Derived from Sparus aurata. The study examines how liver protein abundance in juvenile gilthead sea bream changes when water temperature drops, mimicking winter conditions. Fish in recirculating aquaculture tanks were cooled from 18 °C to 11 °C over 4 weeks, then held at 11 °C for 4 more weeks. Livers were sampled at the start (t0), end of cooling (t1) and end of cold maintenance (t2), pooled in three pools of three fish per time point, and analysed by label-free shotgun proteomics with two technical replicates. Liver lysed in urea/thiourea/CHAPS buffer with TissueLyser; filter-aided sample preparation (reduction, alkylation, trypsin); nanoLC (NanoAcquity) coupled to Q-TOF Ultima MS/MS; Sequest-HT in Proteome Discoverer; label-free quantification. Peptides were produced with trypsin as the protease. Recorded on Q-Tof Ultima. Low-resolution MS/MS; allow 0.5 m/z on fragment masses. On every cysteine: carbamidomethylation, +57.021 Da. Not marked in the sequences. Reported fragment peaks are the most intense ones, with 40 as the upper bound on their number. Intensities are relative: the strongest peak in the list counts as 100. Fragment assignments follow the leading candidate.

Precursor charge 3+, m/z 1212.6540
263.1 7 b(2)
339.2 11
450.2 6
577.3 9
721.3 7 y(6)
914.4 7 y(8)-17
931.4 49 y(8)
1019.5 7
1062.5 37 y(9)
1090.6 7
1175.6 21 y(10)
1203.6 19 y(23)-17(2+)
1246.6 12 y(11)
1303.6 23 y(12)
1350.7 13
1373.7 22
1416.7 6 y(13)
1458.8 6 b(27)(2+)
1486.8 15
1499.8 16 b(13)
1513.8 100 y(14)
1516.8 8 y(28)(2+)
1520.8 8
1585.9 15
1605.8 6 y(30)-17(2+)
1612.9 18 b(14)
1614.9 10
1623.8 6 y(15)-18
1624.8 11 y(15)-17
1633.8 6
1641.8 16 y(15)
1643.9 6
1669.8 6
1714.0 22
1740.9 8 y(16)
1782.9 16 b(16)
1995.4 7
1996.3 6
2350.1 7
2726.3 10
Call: YVFPPELDRPTLAIIGLVQPLGAIMPISEMQAR
Reliability: 90%
Chemical formula: C167H271N41O45S2; Calculated mass: 3634.9619 Da; Error: -6.0 ppm; Share of listed intensity explained: 68%; Bond coverage: 15 of 32; From protein: Flavin-containing monooxygenase (LOC115592073, A0A671V0K1); Protein positions: 388-420; Organism: Sparus aurata; Residues the ladder does not order: Y1-V2, F3-P5, E6-A13, I15-G16, P26-I27, S28-R33